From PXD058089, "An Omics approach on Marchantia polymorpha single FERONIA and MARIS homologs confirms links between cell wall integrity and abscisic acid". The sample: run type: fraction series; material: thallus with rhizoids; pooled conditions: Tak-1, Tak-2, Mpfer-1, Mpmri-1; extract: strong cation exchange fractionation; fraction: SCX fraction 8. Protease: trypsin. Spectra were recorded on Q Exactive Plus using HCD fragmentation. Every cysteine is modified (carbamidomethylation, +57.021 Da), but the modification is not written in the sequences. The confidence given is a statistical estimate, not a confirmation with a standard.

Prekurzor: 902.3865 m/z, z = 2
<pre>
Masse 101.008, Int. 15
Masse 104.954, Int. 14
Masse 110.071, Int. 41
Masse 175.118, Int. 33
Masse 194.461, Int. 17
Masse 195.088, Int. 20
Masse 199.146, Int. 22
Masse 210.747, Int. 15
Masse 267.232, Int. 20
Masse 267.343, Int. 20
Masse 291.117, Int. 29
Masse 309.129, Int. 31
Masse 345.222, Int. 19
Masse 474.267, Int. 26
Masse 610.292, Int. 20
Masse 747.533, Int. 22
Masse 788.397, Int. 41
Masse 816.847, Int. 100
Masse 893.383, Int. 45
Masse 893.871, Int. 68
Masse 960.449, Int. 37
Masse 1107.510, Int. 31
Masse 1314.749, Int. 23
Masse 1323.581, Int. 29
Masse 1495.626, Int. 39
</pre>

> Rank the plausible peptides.
* NGHGDSEFGDAGWEVAR (99%)

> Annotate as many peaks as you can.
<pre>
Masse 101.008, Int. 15 ?
Masse 104.954, Int. 14 ?
Masse 110.071, Int. 41 imm H
Masse 175.118, Int. 33 y1
Masse 194.461, Int. 17 ?
Masse 195.088, Int. 20 GH internal
Masse 199.146, Int. 22 ?
Masse 210.747, Int. 15 ?
Masse 267.232, Int. 20 ?
Masse 267.343, Int. 20 ?
Masse 291.117, Int. 29 b3-18
Masse 309.129, Int. 31 b3
Masse 345.222, Int. 19 y3
Masse 474.267, Int. 26 y4
Masse 610.292, Int. 20 ?
Masse 747.533, Int. 22 ?
Masse 788.397, Int. 41 y7
Masse 816.847, Int. 100 y15(2+)
Masse 893.383, Int. 45 precursor-18(2+)
Masse 893.871, Int. 68 precursor-17(2+)
Masse 960.449, Int. 37 y9
Masse 1107.510, Int. 31 y10
Masse 1314.749, Int. 23 ?
Masse 1323.581, Int. 29 y12
Masse 1495.626, Int. 39 y14
</pre>

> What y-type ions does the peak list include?
y1, y3, y4, y7, y9, y10, y12, y14 and y15.

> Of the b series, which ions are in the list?
b3.

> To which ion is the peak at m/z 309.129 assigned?
m/z 309.129 is assigned as b3, that is, the first 3 residues (NGH), charge 1+.

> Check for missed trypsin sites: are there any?
No missed cleavages.